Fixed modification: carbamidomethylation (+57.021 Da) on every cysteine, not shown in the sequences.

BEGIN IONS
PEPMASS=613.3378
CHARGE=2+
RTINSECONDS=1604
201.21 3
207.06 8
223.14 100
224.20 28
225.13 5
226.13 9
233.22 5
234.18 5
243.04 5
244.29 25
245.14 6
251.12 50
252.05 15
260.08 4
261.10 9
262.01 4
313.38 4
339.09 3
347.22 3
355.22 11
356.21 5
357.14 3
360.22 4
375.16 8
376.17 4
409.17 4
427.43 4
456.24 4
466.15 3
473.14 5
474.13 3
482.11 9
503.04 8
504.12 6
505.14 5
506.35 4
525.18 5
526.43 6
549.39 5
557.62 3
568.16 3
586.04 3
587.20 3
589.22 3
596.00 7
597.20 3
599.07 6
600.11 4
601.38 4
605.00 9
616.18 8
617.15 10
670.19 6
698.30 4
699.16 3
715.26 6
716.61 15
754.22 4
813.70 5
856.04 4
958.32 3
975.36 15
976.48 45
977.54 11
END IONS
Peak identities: y2 +NK (261.10), y3 +V (360.22), y4 +L (473.14), y5 +Q (601.38), y6 +N (715.26), y8 +PY (975.36), b2 +HI (251.12), y2-H2O (243.04), y4-NH3 (456.24), y6-NH3 (698.30), a2 (223.14)
Match: HIPYNQLVNK, probability 0.99
Modified residues: none
Calculated mass: 1224.6615 Da
Share of listed intensity explained: 35%
Backbone bonds with an ion: 6 of 9
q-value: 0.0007
Protein: Putative binding protein YtlA (ytlA, C0SP84)
Residues: 315-324

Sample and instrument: Sampled organism(s): Bacillus subtilis subsp. subtilis NCIB 3610 = ATCC 6051 = DSM 10. The sample: strain: NCIB 3610; material: pellicle biofilm cells; time: 32 h. Digestion of the proteins employed trypsin. Fragmentation method: HCD. Fragments were measured at unit resolution, so match them within 0.5 m/z.